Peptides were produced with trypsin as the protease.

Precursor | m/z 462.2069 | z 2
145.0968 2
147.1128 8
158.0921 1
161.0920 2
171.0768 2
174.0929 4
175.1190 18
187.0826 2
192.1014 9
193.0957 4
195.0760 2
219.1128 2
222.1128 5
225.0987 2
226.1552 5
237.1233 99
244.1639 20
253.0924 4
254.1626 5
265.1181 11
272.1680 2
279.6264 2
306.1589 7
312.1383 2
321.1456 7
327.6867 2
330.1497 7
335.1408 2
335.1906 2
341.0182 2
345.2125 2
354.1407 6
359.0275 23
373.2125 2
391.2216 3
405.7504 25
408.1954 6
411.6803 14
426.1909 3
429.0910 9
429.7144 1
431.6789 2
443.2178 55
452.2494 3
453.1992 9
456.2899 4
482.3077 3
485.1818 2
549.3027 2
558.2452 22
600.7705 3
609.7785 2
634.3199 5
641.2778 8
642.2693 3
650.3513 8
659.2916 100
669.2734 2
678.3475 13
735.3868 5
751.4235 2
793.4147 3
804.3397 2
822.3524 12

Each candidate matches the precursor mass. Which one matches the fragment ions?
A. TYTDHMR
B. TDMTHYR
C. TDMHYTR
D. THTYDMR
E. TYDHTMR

(A)
Matches among the b and y ions: 10 for A, 3 for B, 4 for C, 4 for D and 7 for E.

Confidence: secure, 99%
What each peak is:
y1-NH3: 158.0921
y1: 175.1190
DH-CO internal: 225.0987
a2: 237.1233
DH internal: 253.0924
b2: 265.1181
y4(2+): 279.6264
y2: 306.1589
y5-H2O(2+): 321.1456
y5(2+): 330.1497
TDH internal: 354.1407
y6(2+): 411.6803
y3-NH3: 426.1909
y3: 443.2178
precursor-H2O(2+): 453.1992
TDHM internal: 485.1818
y4: 558.2452
y5-H2O: 641.2778
y5-NH3: 642.2693
y5: 659.2916
y6-H2O: 804.3397
y6: 822.3524